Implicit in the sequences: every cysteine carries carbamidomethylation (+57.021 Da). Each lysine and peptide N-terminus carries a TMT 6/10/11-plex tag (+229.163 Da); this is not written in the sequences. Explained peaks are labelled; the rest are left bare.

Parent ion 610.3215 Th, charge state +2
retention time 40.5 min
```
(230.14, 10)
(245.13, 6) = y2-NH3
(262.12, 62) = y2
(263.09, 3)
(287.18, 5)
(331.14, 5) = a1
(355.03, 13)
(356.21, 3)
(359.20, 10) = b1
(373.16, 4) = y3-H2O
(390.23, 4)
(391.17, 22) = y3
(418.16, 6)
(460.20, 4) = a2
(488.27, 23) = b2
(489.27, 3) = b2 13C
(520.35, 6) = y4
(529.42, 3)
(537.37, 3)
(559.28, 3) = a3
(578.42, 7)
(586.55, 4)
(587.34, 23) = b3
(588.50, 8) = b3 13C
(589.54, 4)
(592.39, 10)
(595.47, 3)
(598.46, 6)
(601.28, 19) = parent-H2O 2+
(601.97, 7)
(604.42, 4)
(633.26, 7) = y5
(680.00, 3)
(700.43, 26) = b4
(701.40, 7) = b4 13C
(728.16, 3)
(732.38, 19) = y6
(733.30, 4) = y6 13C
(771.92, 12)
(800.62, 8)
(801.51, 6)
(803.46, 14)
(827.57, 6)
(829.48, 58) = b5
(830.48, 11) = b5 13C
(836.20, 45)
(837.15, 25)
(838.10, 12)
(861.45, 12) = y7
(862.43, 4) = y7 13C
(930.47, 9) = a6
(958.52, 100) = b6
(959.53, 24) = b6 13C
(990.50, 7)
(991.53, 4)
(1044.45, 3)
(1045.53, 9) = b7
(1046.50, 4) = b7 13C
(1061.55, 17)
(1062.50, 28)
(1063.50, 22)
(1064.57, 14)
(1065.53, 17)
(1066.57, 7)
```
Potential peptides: {"EEVIEESR": 0.99}
Modifications: only the fixed ones
Calculated monoisotopic mass: 1218.6295 Da
Mass error: -0.9 ppm
Backbone bonds with an ion: 7 of 7
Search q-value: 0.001
Taxon: Mus musculus
Observed mass: 1218.628 Da
Cleavage: one end was not made by the enzyme
Stretches of unproven order: none

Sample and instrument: organism=Mus musculus. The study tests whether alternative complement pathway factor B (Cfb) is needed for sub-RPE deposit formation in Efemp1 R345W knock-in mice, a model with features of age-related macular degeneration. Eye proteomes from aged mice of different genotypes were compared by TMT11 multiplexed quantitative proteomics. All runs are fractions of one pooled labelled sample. Proteins were cut into peptides with trypsin. Instrument: Orbitrap Fusion Lumos; fragmentation: CID. MS2 resolution: low (0.5 m/z tolerance).